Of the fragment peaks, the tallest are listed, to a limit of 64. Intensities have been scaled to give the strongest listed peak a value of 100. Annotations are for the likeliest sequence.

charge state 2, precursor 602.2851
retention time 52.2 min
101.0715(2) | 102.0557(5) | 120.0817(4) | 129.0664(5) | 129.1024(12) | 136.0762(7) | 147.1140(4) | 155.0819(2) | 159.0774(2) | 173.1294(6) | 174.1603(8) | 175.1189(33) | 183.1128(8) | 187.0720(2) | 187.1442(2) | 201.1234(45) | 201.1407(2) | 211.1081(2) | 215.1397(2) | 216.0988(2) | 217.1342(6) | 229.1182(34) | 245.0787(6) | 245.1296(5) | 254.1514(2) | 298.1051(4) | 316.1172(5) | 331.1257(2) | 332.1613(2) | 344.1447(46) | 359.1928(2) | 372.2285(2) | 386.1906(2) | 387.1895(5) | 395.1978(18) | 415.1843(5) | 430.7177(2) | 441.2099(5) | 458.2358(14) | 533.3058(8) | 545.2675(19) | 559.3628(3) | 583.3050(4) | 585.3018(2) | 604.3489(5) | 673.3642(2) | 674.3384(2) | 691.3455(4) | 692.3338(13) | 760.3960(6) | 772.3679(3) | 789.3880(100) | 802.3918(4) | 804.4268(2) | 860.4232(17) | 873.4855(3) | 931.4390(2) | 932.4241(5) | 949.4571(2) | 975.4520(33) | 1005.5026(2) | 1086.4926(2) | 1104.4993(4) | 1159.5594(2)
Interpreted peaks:
immonium E	102.0557
immonium F	120.0817
int(DA-CO)	159.0774
y1	175.1189
int(DA)	187.0720
a2	201.1234
b2-H2O	211.1081
int(PF-CO)	217.1342
b2	229.1182
int(ED)	245.0787
int(PF)	245.1296
int(PFS)	332.1613
b3	344.1447
y7-H2O^2	386.1906
a4	387.1895
y7^2	395.1978
b4	415.1843
y8^2	430.7177
y4-NH3	441.2099
y4	458.2358
y5	545.2675
y6	692.3338
y7-NH3	772.3679
y7	789.3880
y8	860.4232
y9	975.4520
y10-H2O	1086.4926
y10	1104.4993
Interpretation: VEDAPFSPADR
P(correct): 0.99
Calculated mass: 1202.5568 Da
Mass error: -0.9 ppm
Bonds covered: 8 of 10
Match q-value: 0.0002
Neutral mass: 1202.556 Da

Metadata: Digest: trypsin. The peptide ions were fragmented by HCD; the mass spectrometer was Q Exactive HF.